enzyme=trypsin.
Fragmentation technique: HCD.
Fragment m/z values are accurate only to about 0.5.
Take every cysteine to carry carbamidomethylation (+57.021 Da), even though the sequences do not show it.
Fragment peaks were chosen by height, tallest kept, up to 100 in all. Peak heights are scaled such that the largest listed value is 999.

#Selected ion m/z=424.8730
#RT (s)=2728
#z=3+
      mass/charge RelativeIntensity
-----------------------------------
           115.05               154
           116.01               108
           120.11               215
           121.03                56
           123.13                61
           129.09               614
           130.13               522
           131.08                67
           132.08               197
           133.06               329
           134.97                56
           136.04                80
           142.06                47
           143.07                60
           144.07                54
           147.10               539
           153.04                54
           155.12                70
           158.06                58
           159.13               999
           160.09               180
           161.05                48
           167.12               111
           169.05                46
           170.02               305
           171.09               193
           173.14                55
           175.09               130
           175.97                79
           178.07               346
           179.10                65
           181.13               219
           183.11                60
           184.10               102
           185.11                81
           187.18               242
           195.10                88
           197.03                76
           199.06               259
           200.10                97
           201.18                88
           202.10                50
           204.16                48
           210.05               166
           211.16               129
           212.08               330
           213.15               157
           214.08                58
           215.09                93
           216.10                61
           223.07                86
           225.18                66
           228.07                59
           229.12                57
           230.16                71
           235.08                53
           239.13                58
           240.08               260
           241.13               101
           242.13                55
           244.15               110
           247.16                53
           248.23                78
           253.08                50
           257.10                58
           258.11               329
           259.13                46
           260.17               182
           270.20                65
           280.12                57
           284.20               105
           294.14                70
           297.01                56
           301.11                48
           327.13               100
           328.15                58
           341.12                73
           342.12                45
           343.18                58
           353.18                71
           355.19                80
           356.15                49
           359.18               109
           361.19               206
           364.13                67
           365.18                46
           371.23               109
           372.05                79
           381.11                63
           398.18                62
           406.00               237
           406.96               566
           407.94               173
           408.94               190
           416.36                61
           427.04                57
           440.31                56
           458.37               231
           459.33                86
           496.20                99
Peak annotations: y1 +K 147.10; y2 +I 260.17; y3 +T 361.19; y4 +P 458.37; b2 +EQ 258.11; y1-H2O 129.09; b2-H2O 240.08; imm. W 159.13; y4 13C 459.33
Proposed peptide: EQWPNCPTIK
Assignment confidence: 0.98
Mods: only the fixed ones
Calculated mass: 1271.5969 Da
Bond coverage: 5 of 9
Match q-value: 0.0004
Observed mass: 1271.597 Da
Stretches of unproven order: E1-Q2, W3-C6